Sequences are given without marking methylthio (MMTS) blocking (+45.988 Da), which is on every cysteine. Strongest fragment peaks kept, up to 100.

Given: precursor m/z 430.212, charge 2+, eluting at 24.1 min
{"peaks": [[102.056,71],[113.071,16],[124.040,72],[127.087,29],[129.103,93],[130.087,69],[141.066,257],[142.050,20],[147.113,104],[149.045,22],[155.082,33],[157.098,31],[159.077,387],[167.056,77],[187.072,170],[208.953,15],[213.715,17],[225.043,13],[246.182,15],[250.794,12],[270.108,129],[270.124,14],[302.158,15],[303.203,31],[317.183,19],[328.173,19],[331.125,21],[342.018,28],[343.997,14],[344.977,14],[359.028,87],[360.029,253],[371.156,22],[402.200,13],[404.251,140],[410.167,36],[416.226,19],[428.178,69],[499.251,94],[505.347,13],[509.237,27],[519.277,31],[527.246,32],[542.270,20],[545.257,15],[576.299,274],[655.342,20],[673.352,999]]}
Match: GEPGDTGVK
Estimated confidence: 99%
Molecular formula: C35H58N10O15 | Matched intensity: 70% | Bond coverage: 7 of 8 | Measured neutral mass: 858.409 Da | Order not fixed by the main ion series: G1-E2
Interpreted peaks:
  102.056 imm E
  127.087 internal PG-CO
  129.103 y1-H2O
  130.087 y1-NH3
  147.113 y1
  155.082 internal PG
  157.098 internal GV
  159.077 a2
  187.072 b2
  246.182 y2
  270.108 internal PGD
  303.203 y3
  328.173 y7-H2O++
  331.125 internal GDTG
  371.156 internal PGDT
  404.251 y4
  428.178 internal PGDTG
  519.277 y5
  527.246 internal PGDTGV
  576.299 y6
  655.342 y7-H2O
  673.352 y7

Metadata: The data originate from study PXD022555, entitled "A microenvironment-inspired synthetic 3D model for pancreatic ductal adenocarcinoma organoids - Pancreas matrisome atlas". Source species: Mus musculus. Sample details: strain: C57BL/6; material: pancreas; health: normal; extract: extracellular matrix proteins. The digest was prepared with trypsin. Spectra from Q Exactive HF-X.